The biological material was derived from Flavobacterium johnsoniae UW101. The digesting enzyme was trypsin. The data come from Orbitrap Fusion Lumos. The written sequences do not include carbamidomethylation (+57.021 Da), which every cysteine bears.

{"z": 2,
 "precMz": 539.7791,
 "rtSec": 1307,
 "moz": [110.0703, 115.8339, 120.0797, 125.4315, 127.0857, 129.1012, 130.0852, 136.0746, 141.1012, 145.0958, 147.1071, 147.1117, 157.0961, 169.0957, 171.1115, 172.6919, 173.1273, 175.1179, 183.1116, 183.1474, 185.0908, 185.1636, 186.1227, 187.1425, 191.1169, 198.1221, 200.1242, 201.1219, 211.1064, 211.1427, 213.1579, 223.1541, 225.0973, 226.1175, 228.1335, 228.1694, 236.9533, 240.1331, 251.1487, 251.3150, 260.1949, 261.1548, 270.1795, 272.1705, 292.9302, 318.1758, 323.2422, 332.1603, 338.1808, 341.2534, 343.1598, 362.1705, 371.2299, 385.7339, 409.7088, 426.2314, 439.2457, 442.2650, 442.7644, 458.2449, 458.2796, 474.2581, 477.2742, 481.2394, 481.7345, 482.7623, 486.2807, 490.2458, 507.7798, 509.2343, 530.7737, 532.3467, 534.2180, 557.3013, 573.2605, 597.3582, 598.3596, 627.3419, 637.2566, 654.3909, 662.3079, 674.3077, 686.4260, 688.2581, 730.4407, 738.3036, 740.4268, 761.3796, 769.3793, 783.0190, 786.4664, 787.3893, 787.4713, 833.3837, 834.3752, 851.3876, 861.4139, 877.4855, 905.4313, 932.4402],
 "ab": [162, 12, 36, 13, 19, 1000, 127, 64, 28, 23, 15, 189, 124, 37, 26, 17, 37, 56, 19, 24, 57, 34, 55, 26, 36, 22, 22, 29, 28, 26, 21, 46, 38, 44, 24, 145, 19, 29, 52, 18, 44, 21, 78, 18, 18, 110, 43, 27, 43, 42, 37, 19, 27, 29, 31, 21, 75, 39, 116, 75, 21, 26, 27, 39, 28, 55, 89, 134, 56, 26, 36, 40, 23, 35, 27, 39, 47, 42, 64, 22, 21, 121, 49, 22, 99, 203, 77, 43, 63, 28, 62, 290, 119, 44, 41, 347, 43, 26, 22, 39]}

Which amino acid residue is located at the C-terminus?
The residue is lysine (K).

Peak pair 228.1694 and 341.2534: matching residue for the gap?
The step is 113.0840; leucine or isoleucine (L/I) has residue mass 113.0841 and matches it.

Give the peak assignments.
y1-H2O at 129.10, y1-NH3 at 130.09, y1 at 147.11, b2-NH3 at 211.14, b2 at 228.17, y2 at 261.15, y3 at 318.18, b3-H2O at 323.24, b3 at 341.25, int. LTM(ox) at 362.17, b8++ at 409.71, y9-CH4SO++ at 458.24, y9-H2O++ at 481.24, y9-NH3++ at 481.73, y9++ at 490.25, prec-CH4SO++ at 507.78, prec-H2O++ at 530.77, y6-CH4SO at 573.26, y6 at 637.26, y7-CH4SO at 674.31, y7 at 738.30, b7 at 761.38, y8-CH4SO at 787.39, y8-H2O at 833.38, y8 at 851.39, b9 at 932.44

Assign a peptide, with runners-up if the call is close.
1) VKLTM(ox)GDGNK: very strong

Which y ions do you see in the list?
y1, y2, y3, y6, y7, y8 and y9.